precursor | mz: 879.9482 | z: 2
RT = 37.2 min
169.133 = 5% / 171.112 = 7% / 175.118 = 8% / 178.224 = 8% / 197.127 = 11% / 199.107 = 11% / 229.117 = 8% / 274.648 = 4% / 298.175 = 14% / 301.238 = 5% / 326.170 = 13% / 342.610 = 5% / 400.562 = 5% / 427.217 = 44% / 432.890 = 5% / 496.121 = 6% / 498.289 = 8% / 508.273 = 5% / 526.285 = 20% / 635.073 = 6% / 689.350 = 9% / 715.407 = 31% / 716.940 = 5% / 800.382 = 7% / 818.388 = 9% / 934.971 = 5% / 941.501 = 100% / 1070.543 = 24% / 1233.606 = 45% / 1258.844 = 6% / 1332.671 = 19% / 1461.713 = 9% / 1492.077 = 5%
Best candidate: TPVEVYEPEPGSVTVR - very strong
Modified residues: none
Explained intensity: 86%
Observed mass: 1757.882 Da
Assigned peaks: 169.133 -> internal PV-CO | 171.112 -> a(2) | 175.118 -> y(1) | 197.127 -> internal PV | 199.107 -> b(2) | 229.117 -> internal VE | 298.175 -> b(3) | 326.170 -> internal PVE | 427.217 -> b(4) | 498.289 -> a(5) | 508.273 -> b(5)-H2O | 526.285 -> b(5) | 689.350 -> b(6) | 715.407 -> y(7) | 800.382 -> b(7)-H2O | 818.388 -> b(7) | 941.501 -> y(9) | 1070.543 -> y(10) | 1233.606 -> y(11) | 1332.671 -> y(12) | 1461.713 -> y(13)

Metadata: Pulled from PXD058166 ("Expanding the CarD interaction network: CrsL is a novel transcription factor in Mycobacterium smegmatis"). Origin (species): Mycolicibacterium smegmatis. Conditions of this sample: material: cells; genotype: wild type (untagged); time: stationary phase (24 h); medium: Middlebrook 7H9 with 0.2% glycerol and 0.05% Tween 80; extract: anti-FLAG immunoprecipitation eluate. For digestion, trypsin was used. These are HCD spectra acquired on Orbitrap Fusion Lumos.